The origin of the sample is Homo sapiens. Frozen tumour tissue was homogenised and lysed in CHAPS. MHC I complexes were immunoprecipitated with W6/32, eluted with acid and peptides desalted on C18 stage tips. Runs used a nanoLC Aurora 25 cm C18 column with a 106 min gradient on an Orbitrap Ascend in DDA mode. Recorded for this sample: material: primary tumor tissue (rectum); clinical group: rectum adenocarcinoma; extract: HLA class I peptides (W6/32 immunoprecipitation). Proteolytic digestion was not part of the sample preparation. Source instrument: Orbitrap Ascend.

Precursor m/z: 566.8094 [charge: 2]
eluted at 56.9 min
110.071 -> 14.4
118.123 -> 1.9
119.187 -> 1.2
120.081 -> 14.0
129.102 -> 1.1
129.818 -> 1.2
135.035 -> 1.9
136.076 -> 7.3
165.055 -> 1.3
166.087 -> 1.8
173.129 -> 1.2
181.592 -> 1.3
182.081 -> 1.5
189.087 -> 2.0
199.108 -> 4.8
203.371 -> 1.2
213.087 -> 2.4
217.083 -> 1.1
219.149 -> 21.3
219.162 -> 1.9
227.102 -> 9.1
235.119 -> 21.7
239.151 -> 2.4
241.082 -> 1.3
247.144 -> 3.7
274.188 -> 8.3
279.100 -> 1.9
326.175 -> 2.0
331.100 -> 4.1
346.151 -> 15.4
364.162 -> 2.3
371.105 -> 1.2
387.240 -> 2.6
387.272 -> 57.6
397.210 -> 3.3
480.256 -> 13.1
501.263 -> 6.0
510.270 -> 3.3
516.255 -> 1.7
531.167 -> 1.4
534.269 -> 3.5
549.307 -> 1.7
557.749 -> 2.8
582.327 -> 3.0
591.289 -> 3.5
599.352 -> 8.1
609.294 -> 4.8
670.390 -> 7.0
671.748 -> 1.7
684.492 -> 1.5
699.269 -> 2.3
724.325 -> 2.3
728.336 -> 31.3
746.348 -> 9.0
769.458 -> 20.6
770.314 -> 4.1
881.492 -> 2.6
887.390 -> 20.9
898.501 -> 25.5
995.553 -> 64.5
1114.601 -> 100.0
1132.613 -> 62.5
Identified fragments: y3 387.272; y5 599.352; y6 670.390; y7 769.458; y8 898.501; y9 995.553; b2 235.119; b3 364.162; b5 534.269; b7 746.348; b9++ 501.263; y5-NH3 582.327; b3-H2O 346.151; b5-H2O 516.255; b7-H2O 728.336; prec 1132.613; internal PE-CO 199.108; internal PD 213.087; internal PE 227.102; internal PEVA 397.210; Imm-H 110.071
Assignment: HPEVAPDVRL
Estimated confidence: almost certain, 99%
Modifications: none; Calculated mass: 1131.6037 Da; Mass error: +0.5 ppm; Backbone bonds with an ion: 7 of 9; Stretches of unproven order: P6-D7, V8-R9